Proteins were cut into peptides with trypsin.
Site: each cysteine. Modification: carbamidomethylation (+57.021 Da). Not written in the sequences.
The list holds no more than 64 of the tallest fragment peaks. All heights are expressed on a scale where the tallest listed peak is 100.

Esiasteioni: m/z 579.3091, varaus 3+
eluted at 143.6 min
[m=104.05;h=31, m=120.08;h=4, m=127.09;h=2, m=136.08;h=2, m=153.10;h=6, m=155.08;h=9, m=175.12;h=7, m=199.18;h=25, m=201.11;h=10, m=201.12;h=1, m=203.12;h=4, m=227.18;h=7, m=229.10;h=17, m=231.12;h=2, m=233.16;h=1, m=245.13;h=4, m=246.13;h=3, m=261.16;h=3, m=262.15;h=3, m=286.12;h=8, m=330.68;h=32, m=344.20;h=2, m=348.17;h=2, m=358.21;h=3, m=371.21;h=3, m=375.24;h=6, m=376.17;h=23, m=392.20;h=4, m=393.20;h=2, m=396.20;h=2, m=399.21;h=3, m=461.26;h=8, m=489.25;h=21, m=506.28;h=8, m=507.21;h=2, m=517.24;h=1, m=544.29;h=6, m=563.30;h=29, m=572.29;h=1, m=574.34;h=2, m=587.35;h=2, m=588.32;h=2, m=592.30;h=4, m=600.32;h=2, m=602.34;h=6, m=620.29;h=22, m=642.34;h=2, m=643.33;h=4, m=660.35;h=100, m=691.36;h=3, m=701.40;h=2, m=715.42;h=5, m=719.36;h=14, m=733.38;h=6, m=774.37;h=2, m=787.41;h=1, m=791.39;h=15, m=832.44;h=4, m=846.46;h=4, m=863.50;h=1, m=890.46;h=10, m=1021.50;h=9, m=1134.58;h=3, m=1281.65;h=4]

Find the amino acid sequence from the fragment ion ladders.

The uncharged mass of the precursor at m/z 579.3091 (3+) is 1734.905 Da.

y ladder, starting at 19.018 for water plus a proton, read from the C-terminus:
y1 175.12: +156.10 = R
y2 262.15: +87.03 = S
y3 375.24: +113.09 = L/I
y4 506.28: +131.04 = M
y5 563.30: +57.02 = G
y6 660.35: +97.05 = P
y7 791.39: +131.04 = M
y8 890.46: +99.07 = V
y9 1021.50: +131.04 = M
y10 1134.58: +113.08 = L/I
y11 1281.65: +147.07 = F
Taking the last y ion from MH+ leaves 454.26 = a gap that this step does not resolve

b series, N-terminal residue first, counted from a proton (1.007):
b2 227.18: +226.17 = tentatively L/I + L/I
b? 602.34: +375.16 = a gap that this step does not resolve
b? 715.42: +113.08 = L/I
b? 846.46: +131.04 = M

b 227.18 plus y 1281.65 differs from the neutral mass plus two protons by 228.09 = a mass that would fit M + P, or N + N

So far the sequence reads [gap 226.17][gap 228.09]FLMVMPGMLSR, with masses in place of the unread parts. Mass does not tell L from I, so L stands for either.

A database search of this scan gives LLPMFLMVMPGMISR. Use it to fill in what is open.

LL accounts for the 226.17 gap (calc. 226.168).
PM accounts for the 228.09 gap (calc. 228.093).
Total: 1734.906 Da calculated, 1734.905 Da from the precursor.

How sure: very high
Fragment matches:
- 660.35: y6
- 330.68: y6²⁺
- 104.05: imm(M)
- 563.30: y5
- 199.18: a2
- 376.17: PMF internal
- 620.29: PMFLM internal
- 489.25: y4-NH3
- 229.10: PM internal
- 791.39: y7
- 719.36: PMFLMV internal
- 201.11: PM-CO internal
- 890.46: y8
- 155.08: PG internal
- 1021.50: y9
- 286.12: MPG internal
- 506.28: y4
- 227.18: b2
- 175.12: y1
- 602.34: b5
- 375.24: y3
- 715.42: b6
- 643.33: y6-NH3
- 392.20: MFL internal
- 1281.65: y11
- 120.08: imm(F)
- 846.46: b7
- 203.12: MV-CO internal
- 1134.58: y10
- 262.15: y2
- 261.16: FL internal
- 399.21: PGMI internal
- 358.21: y3-NH3
- 344.20: LMV internal
- 642.34: y6-H2O
- 127.09: PG-CO internal
- 231.12: MV internal
- 396.20: y7²⁺
- 201.12: IS internal
- 233.16: FL-CO internal